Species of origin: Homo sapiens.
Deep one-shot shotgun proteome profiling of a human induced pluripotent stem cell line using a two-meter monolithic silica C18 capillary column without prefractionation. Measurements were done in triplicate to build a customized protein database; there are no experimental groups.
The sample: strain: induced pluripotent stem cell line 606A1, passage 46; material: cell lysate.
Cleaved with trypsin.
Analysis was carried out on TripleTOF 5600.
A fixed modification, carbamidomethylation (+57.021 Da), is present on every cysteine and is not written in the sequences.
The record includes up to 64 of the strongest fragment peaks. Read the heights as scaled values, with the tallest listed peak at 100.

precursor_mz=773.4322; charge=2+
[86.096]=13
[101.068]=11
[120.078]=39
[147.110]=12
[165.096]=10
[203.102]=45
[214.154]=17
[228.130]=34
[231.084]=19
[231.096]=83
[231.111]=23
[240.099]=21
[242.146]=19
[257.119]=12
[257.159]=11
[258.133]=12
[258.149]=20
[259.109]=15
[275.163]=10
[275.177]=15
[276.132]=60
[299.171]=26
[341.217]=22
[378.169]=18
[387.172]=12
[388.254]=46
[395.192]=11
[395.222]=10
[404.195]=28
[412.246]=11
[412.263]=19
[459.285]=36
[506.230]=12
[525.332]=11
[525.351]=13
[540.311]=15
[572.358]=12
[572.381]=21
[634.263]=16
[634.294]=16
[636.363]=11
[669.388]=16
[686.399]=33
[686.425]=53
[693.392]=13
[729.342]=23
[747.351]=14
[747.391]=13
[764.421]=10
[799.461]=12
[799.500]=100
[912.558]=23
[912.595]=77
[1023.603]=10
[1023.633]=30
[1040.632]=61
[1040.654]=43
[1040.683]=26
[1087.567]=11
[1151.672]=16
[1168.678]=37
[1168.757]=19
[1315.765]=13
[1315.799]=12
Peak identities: y1 at 147.110, y3 at 388.254, y4 at 459.285, y5 at 572.381, y6 at 686.425, y7 at 799.500, y8 at 912.595, y9 at 1040.654, y11 at 1315.765, b2 at 231.096, b3 at 378.169, b4 at 506.230, b5 at 634.294, b9 at 1087.567, y2-NH3 at 258.149, y6-NH3 at 669.388, y9-NH3 at 1023.633, y10-NH3 at 1151.672, a2 at 203.102, parent-H2O^2+ at 764.421, int NLA at 299.171, int IIN at 341.217, int FQQ at 404.195, Imm-L/I at 86.096, Imm-F at 120.078
Potential peptides: {"TEFQQIINLALQK": "near certain"}
Modified residues: none
Theoretical neutral mass: 1544.8562 Da
Precursor mass error: -4.1 ppm
Matched intensity: 53%
Bonds covered: 10 of 12
From protein: LINE-1 type transposase domain-containing protein 1 (L1TD1, Q5T7N2)
Protein positions: 100-112
Species: Homo sapiens
Neutral mass: 1544.850 Da
Order taken from the database: T1-E2, L11-Q12